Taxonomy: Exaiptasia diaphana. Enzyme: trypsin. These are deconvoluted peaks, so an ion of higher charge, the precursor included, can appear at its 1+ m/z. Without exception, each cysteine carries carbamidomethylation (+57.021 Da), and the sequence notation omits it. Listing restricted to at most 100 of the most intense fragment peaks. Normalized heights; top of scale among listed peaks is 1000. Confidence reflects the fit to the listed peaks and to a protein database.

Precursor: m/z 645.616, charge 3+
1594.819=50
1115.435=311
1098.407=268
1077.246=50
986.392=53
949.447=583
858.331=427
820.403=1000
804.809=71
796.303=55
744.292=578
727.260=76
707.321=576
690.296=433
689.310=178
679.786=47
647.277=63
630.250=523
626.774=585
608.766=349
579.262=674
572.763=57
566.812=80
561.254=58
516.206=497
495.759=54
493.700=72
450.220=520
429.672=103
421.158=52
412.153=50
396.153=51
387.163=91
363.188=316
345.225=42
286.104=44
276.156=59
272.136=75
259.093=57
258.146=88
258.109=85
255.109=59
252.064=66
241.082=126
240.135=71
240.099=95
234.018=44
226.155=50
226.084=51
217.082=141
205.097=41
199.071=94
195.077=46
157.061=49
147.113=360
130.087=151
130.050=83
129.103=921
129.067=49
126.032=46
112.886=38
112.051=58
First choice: DRDENNNQEIQESSEK, 99%
PTMs: none | Theoretical neutral mass: 1933.8250 Da | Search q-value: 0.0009 | Protein: Uncharacterized protein (A0A913XDE6) | Taxon: Exaiptasia diaphana
Peak annotations: y1 (147.113); y2 (276.156); y3 (363.188); y4 (450.220); y5 (579.262); y6 (707.321); y7 (820.403); y8 (949.447); b2 (272.136); b3 (387.163); b4 (516.206); b5 (630.250); b6 (744.292); b7 (858.331); b7^2+ (429.672); b8 (986.392); b8^2+ (493.700); b9 (1115.435); y1-H2O (129.103); y1-NH3 (130.087); y2-H2O (258.146); y5-H2O (561.254); y6-H2O (689.310); y6-NH3 (690.296); b2-NH3 (255.109); b6-NH3 (727.260); b7-NH3^2+ (421.158); b9-NH3 (1098.407); int(ES-H2O) (199.071); int(ES) (217.082); int(QE-H2O) (240.099); int(QE) (258.109)